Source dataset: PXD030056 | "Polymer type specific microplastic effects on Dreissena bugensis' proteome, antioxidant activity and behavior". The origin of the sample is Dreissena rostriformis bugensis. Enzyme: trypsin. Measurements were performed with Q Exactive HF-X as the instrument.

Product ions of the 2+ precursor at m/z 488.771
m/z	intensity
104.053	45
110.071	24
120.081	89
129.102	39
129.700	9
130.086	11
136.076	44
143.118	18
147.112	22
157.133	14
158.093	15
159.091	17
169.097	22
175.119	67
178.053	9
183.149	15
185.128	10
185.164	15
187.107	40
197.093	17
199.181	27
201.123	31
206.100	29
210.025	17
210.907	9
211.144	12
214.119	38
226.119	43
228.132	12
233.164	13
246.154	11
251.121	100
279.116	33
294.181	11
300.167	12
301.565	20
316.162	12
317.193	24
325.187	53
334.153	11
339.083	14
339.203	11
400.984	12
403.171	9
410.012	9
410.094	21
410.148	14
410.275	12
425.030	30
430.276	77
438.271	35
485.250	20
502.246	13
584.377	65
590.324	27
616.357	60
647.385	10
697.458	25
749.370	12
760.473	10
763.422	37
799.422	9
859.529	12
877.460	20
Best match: VNFWLAAR [firm]
Chemical formula: C47H69N13O10 | Monoisotopic mass: 975.5290 Da | Share of listed intensity explained: 30% | Backbone bonds with an ion: 7 of 7 | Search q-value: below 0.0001 | Neutral mass: 975.527 Da | Order not fixed by the main ion series: none
Peak identities:
| m/z | ion |
|---|---|
| 175.119 | y1 +R |
| 246.154 | y2 +A |
| 317.193 | y3 +A |
| 430.276 | y4 +L |
| 616.357 | y5 +W |
| 763.422 | y6 +F |
| 877.460 | y7 +N |
| 214.119 | b2 +VN |
| 158.093 | y1-17 |
| 300.167 | y3-17 |
| 197.093 | b2-17 |
| 120.081 | imm F |
| 159.091 | imm W |